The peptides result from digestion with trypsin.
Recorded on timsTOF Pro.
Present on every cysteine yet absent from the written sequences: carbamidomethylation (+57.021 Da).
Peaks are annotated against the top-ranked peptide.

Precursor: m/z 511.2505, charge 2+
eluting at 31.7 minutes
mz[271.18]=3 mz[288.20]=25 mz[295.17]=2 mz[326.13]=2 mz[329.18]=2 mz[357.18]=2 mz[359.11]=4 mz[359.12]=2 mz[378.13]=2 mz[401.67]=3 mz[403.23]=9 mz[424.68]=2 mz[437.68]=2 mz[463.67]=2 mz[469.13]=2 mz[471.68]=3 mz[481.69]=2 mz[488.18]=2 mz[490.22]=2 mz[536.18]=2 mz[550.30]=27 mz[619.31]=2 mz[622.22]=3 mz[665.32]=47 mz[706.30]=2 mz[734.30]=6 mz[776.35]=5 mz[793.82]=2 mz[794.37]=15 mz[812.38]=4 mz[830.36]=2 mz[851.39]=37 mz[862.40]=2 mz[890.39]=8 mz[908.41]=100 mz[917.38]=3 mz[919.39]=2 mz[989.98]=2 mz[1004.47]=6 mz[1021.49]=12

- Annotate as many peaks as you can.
  - y2 +LR, 288.20
- y3 +D, 403.23
- y4 +F, 550.30
- y5 +D, 665.32
- y6 +E, 794.37
- y7 +G, 851.39
- y8 +G, 908.41
- b4, 357.18
- b7 +DFD, 734.30
- y2-NH3, 271.18
- a4, 329.18
- a7, 706.30
- precursor, 1021.49
- internal DFD, 378.13

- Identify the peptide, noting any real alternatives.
  LGGEDFDLR (0.99)

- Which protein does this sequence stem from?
  Chaperone protein DnaK (dnaK, P20442), residues 222 to 230.

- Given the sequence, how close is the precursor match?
  Expected m/z 511.2511; deviation -1.2 ppm.

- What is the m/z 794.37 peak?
  The m/z 794.37 peak is y6, meaning the last 6 residues (EDFDLR), charge 1+.